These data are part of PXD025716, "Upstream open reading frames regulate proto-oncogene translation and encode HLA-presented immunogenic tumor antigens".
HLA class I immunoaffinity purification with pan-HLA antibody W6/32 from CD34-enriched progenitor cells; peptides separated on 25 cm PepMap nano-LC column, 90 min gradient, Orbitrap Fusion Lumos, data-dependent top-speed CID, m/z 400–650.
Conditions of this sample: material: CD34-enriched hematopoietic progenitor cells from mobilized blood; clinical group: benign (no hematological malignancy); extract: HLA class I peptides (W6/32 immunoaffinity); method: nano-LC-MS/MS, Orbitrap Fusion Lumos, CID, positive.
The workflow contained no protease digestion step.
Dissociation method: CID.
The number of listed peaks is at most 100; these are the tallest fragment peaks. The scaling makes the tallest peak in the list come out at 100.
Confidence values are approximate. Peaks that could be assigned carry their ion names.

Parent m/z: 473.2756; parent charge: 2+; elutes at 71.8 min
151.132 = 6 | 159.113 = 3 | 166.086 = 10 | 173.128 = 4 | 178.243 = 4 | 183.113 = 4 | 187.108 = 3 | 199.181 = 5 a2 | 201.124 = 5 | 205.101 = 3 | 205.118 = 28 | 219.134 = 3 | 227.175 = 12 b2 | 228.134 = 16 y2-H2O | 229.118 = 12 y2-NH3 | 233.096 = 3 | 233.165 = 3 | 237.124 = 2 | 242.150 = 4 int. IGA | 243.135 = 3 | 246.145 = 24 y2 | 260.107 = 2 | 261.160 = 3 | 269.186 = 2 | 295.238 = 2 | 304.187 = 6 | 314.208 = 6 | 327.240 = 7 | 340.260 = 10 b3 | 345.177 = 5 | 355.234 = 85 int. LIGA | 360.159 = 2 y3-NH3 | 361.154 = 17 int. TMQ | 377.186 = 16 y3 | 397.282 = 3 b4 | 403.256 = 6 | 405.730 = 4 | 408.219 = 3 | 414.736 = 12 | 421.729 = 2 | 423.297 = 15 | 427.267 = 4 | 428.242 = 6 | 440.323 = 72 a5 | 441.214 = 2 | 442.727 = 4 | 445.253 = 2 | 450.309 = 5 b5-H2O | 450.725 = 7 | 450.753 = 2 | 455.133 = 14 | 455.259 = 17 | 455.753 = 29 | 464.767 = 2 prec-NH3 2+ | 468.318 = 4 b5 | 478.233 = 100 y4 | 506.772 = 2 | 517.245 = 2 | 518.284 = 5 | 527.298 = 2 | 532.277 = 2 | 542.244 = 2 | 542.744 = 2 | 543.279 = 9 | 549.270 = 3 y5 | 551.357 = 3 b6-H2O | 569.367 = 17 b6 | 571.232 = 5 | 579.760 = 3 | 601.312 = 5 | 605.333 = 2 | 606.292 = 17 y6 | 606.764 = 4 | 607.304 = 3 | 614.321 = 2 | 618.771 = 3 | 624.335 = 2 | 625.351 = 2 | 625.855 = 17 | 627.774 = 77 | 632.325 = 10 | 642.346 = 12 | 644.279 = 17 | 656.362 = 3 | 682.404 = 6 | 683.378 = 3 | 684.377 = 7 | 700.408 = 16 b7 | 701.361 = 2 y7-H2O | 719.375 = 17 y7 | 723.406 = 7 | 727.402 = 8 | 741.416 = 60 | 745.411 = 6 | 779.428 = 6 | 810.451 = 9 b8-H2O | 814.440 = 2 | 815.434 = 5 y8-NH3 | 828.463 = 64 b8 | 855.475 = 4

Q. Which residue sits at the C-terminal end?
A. V, valine.

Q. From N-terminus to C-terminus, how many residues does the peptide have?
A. The peptide is 9 residues long.

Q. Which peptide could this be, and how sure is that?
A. LLIGATMQV [near certain, 99%]
Probable co-eluting peptide: SLLGGDVVSV (2+), giving b2 at 201.124, y2 at 205.118, y3 at 304.187, b3 at 314.208, y4 at 403.256, y5 at 518.284, b6 at 543.279, y7 at 632.325, b7 at 642.346, b8 at 741.416, y8 at 745.411